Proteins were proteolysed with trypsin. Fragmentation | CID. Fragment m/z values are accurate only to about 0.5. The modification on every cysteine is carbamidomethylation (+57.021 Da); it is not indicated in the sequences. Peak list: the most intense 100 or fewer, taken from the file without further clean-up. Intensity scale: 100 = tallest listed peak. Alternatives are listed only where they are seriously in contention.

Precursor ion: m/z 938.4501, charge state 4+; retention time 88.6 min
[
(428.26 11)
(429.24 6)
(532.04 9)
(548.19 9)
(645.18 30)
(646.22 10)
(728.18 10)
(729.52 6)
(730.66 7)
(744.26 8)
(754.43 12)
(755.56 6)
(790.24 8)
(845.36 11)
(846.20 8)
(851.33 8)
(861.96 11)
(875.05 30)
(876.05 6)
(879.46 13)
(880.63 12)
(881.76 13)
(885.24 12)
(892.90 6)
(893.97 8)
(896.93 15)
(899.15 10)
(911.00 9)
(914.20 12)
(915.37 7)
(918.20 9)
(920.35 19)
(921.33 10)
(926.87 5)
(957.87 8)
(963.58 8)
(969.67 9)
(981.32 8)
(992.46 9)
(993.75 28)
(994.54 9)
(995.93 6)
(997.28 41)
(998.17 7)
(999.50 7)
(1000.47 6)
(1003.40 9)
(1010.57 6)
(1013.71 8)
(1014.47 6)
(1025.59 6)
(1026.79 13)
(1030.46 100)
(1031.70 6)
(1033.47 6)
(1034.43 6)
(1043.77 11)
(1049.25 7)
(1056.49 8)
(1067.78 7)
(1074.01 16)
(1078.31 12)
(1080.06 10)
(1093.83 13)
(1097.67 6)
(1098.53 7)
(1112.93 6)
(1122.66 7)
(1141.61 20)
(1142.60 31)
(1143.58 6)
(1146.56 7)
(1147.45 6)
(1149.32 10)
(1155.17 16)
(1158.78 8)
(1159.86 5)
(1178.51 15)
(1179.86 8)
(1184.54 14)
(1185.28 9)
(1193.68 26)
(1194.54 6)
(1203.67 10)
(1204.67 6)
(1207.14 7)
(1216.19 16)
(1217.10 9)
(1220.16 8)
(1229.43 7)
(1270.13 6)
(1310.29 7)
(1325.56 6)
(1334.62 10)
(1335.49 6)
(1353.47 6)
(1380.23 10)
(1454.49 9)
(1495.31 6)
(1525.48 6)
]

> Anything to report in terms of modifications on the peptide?
The answer is no.

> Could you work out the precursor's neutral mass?
3749.771 Da, obtained as 4 × (m/z − 1.00728).

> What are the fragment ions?
645.18 (y5), 646.22 (y5+i), 744.26 (y6), 845.36 (y7), 846.20 (y7+i), 896.93 (b24(3+)), 957.87 (b18(2+)), 969.67 (b26(3+)), 992.46 (y8), 997.28 (b27-H2O(3+)), 1003.40 (b27(3+)), 1074.01 (b29(3+)), 1078.31 (b20(2+)), 1142.60 (b21(2+)), 1216.19 (b22(2+)), 1380.23 (b25(2+))

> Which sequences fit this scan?
RAGAEGSSNVFSMFDQTQIQEFKEAFTVIDQNR
Est. probability: 98%

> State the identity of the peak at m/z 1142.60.
m/z 1142.60, ion b21(2+), the first 21 residues (RAGAEGSSNVFSMFDQTQIQE), charge 2+.

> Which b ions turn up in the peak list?
b18, b20, b21, b22, b24, b25, b26, b27 and b29.

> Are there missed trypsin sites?
Yes, 2; the enzyme did not cut after R1 and K23.